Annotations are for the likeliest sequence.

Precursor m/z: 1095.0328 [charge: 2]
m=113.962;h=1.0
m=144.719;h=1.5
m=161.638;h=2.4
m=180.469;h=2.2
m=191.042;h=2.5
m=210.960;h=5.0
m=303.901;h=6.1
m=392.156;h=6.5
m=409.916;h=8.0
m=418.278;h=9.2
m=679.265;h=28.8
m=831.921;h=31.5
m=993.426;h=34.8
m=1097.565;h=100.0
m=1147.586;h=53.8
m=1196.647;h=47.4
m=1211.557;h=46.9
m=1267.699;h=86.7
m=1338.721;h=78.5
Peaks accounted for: y13 1097.57, y14 1196.65, y15 1267.70, y16 1338.72, b3 392.16, b6 679.27, b10 993.43
Candidate: (+27.99)-HPESEATAAAVAAAAAEAPAAGAR, 35%; something else, 65%
Precursor neutral mass: 2188.051 Da

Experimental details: The sample is from Chlamydomonas reinhardtii. Sample conditions: material: cells, membrane-enriched pellet; treatment: control (UV-B blocked); time: 16 h; medium: High Salt Medium. Proteins were subjected to digestion with trypsin. Mass spectrometer: Q Exactive HF.